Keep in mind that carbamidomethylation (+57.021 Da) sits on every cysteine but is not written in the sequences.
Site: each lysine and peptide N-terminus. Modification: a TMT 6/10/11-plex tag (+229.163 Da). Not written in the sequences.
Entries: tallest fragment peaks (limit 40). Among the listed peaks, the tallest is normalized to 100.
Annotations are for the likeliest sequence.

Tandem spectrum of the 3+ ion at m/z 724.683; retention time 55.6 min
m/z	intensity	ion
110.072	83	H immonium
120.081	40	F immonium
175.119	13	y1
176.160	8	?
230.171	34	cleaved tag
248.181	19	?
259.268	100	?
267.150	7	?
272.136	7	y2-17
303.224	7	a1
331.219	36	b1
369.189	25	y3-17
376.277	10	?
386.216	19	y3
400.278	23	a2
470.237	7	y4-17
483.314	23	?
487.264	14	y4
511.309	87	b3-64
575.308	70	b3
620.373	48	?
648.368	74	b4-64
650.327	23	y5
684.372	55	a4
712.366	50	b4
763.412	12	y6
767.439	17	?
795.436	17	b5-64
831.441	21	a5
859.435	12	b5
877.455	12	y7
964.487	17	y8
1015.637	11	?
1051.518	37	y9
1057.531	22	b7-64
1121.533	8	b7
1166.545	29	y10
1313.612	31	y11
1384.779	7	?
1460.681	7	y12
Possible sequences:
  TPM(ox)HFFDSSNLYTPNR (prob. 99%)
Modified residues: oxidation on M3
Calculated monoisotopic mass: 2171.0309 Da
Bond coverage: 13 of 15
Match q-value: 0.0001
From protein: Putative phosphatase YxeH (yxeH, P54947)
Residues: 104-119
Species: Bacillus subtilis
Precursor neutral mass: 2171.027 Da
Residues the ladder does not order: P2-M3, P14-N15

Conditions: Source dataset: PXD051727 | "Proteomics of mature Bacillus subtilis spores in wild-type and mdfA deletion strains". Source organism: Bacillus subtilis PY79. The study asks how metabolic differentiation during sporulation, which depends on the mdfA (yjbA) gene, affects the proteome of mature Bacillus subtilis spores. Wild-type and mdfA deletion spores were labelled with two TMT10plex tags (129C and 130N), combined, and split into eight high-pH reversed-phase fractions. Sample conditions: strain: PY79; material: mature spores; extract: high pH reversed-phase peptide fraction; fraction: 5. Protease: trypsin. These spectra were measured on Orbitrap Fusion.